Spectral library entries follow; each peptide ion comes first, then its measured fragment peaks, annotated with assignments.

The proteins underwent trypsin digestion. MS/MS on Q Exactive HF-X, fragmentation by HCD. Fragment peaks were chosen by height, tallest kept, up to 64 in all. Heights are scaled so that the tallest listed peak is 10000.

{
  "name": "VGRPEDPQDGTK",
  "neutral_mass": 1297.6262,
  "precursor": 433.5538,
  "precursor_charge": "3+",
  "data": [[110.0728, 1053], [112.0521, 475], [115.0885, 396], [129.1041, 10000, "a2"], [130.0878, 853, "y1-NH3"], [136.0771, 656], [147.1146, 1859, "y1"], [155.1196, 410], [173.1307, 2332], [195.0786, 426], [198.1250, 413], [201.1258, 1227], [204.1368, 659], [209.0941, 698], [218.2106, 735], [226.1214, 2363], [227.1042, 428], [234.1478, 829], [235.1220, 397], [243.1471, 714], [267.1186, 426], [277.8753, 416], [295.1424, 426], [295.8890, 2002], [300.9214, 900], [300.9599, 588], [304.1642, 648], [305.1863, 1646, "y3"], [311.6802, 746], [313.1547, 991], [314.6572, 442, "y6-NH3^2"], [323.1684, 926, "y6^2"], [355.8918, 679], [395.5349, 530], [414.1802, 508], [417.8199, 442], [417.8805, 572], [420.2132, 677, "y4"], [427.2215, 1035], [427.7097, 892], [428.2102, 2224], [491.7577, 1425], [504.2461, 639], [531.2493, 458, "y5-NH3"], [539.3002, 578, "b5"], [548.2736, 465, "y5"], [548.7800, 792], [549.2794, 985], [555.2571, 2632], [583.2863, 528], [583.7880, 1106], [584.2846, 1171], [591.7776, 399, "y11-NH3^2"], [592.2960, 4138], [592.7973, 4556], [600.2961, 2537, "y11^2"], [610.2945, 609], [621.2722, 408], [628.3103, 1161, "y6-NH3"], [645.3293, 1575, "y6"], [654.3317, 2151, "b6"], [836.3964, 622], [853.4167, 925], [854.4108, 5312]]
}
P(correct): 99%

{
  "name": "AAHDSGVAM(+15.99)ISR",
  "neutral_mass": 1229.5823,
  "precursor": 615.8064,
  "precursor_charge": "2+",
  "data": [[101.0731, 740], [110.0730, 6318, "immonium H"], [120.0822, 698], [127.0889, 988], [129.1039, 6584], [130.0879, 2721], [136.0636, 1271], [136.0769, 667], [141.1041, 1238], [147.1147, 4923], [175.1213, 2748, "y1"], [178.0557, 1071], [185.1670, 744], [186.0904, 1174], [201.1269, 683], [216.9823, 764], [217.0837, 614], [218.1527, 3912], [252.1368, 2978], [253.0960, 3903], [262.1335, 1326, "b3-H2O"], [280.1436, 4048, "b3"], [300.9482, 2219], [301.1200, 820], [317.2228, 1505], [375.2375, 657, "y3"], [395.1721, 3161, "b4"], [417.0076, 1022], [482.2129, 603], [489.2729, 1569], [490.2766, 1653], [503.7655, 773], [512.7687, 4914, "y10-CH4SO^2"], [529.3186, 1003, "y5-CH4SO"], [535.7617, 723, "y10-H2O^2"], [544.7679, 10000, "y10^2"], [546.2083, 687], [571.2799, 789, "y11-H2O^2"], [580.2917, 1552, "y11^2"], [581.2310, 1323], [583.8051, 5298, "prec-CH4SO^2"], [588.3446, 927], [589.3411, 1191], [589.7355, 762], [590.2443, 957], [590.7386, 768], [593.3143, 1792, "y5"], [598.2948, 2412], [598.7479, 835], [599.2485, 1288], [606.8122, 2690], [685.4111, 1015, "y7-CH4SO"], [709.3351, 608, "b8"], [732.4000, 898], [749.4079, 1926, "y7"], [772.4428, 3053, "y8-CH4SO"], [789.3964, 650], [831.4512, 725], [833.4457, 1647], [836.4391, 4066, "y8"], [887.4665, 3976, "y9-CH4SO"], [934.4969, 1859], [951.4633, 4007, "y9"], [1016.5253, 1001]]
}
P(correct): 99%

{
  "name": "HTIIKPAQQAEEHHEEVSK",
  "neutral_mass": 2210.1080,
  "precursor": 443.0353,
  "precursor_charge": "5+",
  "data": [[101.0727, 1836, "immonium Q"], [102.0566, 1085, "immonium E"], [110.0731, 3269, "immonium H"], [115.0884, 10000], [129.1040, 5615, "y1-H2O"], [130.0881, 1340, "y1-NH3"], [143.0834, 7236], [145.0990, 1074], [147.1149, 1893, "y1"], [169.0993, 880], [173.0943, 876], [187.1465, 1360], [188.1055, 1373], [216.1009, 3181], [234.1480, 1593, "y2"], [239.1166, 1591, "b2"], [299.1392, 2362], [329.1733, 1082], [352.2033, 1252, "b3"], [377.7010, 5449], [381.2426, 1559, "b7^2"], [389.2090, 924], [389.5412, 1793], [389.7568, 1367], [393.1807, 1519], [412.2278, 1073], [413.2204, 2155], [433.2151, 1150, "y7^2"], [434.2454, 1423], [436.4254, 832], [436.7599, 1225, "b8-NH3^2"], [445.2758, 1183, "b8^2"], [451.2713, 1086], [453.7852, 1649], [465.2894, 1235, "b4"], [484.7685, 1139], [488.7342, 987, "y8-H2O^2"], [489.7492, 865], [520.2805, 1727], [535.2937, 1611], [535.7944, 2123], [549.8211, 1093], [553.2574, 1516, "y9-H2O^2"], [554.2737, 1088], [555.2698, 835], [558.8170, 2578], [562.2607, 1333, "y9^2"], [583.3112, 1367], [583.8082, 3386], [592.3160, 2395], [592.8164, 3149], [593.3107, 1360], [597.7811, 1597, "y10^2"], [598.7929, 820], [607.3258, 1323], [615.8385, 2710], [619.3251, 873], [626.3110, 967], [653.3010, 854, "y11-NH3^2"], [657.3412, 1044], [728.3697, 944, "y6"], [754.3939, 8823], [867.4777, 995], [968.5231, 809]]
}
P(correct): 99%

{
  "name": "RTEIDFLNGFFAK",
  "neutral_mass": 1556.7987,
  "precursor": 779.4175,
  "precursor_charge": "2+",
  "data": [[120.0825, 5929, "immonium F"], [129.1039, 2856, "y1-H2O"], [130.0882, 1835, "y1-NH3"], [131.0831, 1047], [136.0775, 550], [147.1147, 4812, "y1"], [159.0789, 1497], [169.1355, 1563], [197.1311, 1350], [199.1827, 814], [200.1416, 688, "y2-H2O"], [201.1260, 537, "y2-NH3"], [212.1059, 1355], [216.1007, 1326], [218.1529, 2531, "y2"], [230.1162, 857], [244.1688, 2555], [246.1262, 1063], [260.1996, 1504], [274.1222, 1692], [311.1754, 461], [327.1328, 1349], [329.1856, 485], [363.1696, 457], [365.2234, 1649, "y3"], [373.2858, 1183], [387.2066, 1027, "b3"], [417.1836, 695], [426.2064, 625], [441.1806, 497], [488.3130, 894], [523.7723, 1420, "b9^2"], [615.3179, 1560, "b5"], [635.3843, 1092], [706.3152, 636], [721.8846, 816], [722.3705, 2251], [730.8819, 10000], [748.4726, 719], [762.3792, 705, "b6"], [770.4205, 659, "prec-H2O^2"], [770.9077, 1690, "prec-NH3^2"], [825.4373, 565], [862.5160, 1257], [875.4779, 824, "b7"], [925.4651, 677], [933.5564, 1070], [943.5173, 688, "y8"], [961.4897, 594], [961.9775, 498], [989.5106, 662, "b8"], [1020.5834, 1750], [1046.5361, 1556, "b9"], [1134.6311, 1196], [1165.6252, 607], [1187.5479, 1063], [1193.6110, 2042, "b10"], [1201.6371, 482], [1249.6572, 1479], [1265.6692, 817], [1312.6873, 482, "a11"], [1340.6885, 793, "b11"], [1363.7017, 2217], [1411.7113, 799, "b12"]]
}
P(correct): 99%